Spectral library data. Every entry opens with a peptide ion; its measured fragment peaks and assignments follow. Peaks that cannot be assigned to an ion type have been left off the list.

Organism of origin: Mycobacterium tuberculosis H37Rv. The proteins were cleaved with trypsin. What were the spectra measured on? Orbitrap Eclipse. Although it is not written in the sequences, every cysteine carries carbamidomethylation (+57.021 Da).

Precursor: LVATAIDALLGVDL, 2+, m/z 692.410
132.102|247 [y1+]
185.165|426 [a2+]
213.160|272 [b2+]
229.119|208 [y2-H2O+]
247.129|999 [y2+]
272.125|212 [internal GVD]
284.197|112 [b3+]
298.214|67 [internal ALL]
300.156|220 [internal AID]
357.215|114 [internal ATAI]
367.235|96 [b4-H2O+]
371.192|73 [internal AIDA]
385.210|203 [y4-H2O+]
401.203|67 [internal TAID]
413.241|131 [internal IDAL]
438.272|145 [b5-H2O+]
456.285|166 [b5+]
516.305|75 [y5+]
666.385|111 [b7-H2O+]
684.394|165 [b7+]
737.424|263 [b8-H2O+]
755.434|415 [b8+]
850.506|165 [b9-H2O+]
868.519|189 [b9+]
Confidence: near certain

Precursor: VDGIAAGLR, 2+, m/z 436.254
143.117|198 [internal GI-CO]
158.092|86 [y1-NH3+]
171.113|56 [internal GI]
175.118|384 [y1+]
187.107|162 [a2+]
215.102|203 [b2+]
242.150|50 [internal GIA]
271.175|40 [y2-NH3+]
272.124|272 [b3+]
286.140|52 [internal DGI]
288.204|36 [y2+]
328.197|60 [y3-NH3+]
345.225|127 [y3+]
416.262|233 [y4+]
470.275|65 [y5-NH3+]
487.299|999 [y5+]
600.384|71 [y6+]
657.404|738 [y7+]
772.432|556 [y8+]
Confidence: near certain

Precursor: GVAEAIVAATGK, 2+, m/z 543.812
129.102|999 [a2+]
130.086|119 [y1-NH3+]
147.113|162 [y1+]
157.097|322 [b2+]
187.108|123 [y2-NH3+]
204.134|175 [y2+]
228.135|632 [b3+]
242.151|185 [internal VAA]
272.125|273 [internal AEA]
305.183|298 [y3+]
376.220|243 [y4+]
447.260|543 [y5+]
546.323|770 [y6+]
659.412|546 [y7+]
730.448|843 [y8+]
859.495|419 [y9+]
930.527|497 [y10+]
Confidence: near certain

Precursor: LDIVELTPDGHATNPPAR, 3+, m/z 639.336
110.071|219 [imm H]
175.119|565 [y1+]
201.123|378 [a2+]
229.119|538 [b2+]
246.157|326 [y2+]
342.204|471 [b3+]
440.263|611 [y4+]
557.774|174 [y11-H2O++]
566.780|999 [y11++]
617.304|357 [y12++]
655.355|365 [y6+]
738.365|224 [y14++]
920.474|239 [y9+]
1132.553|661 [y11+]
Confidence: near certain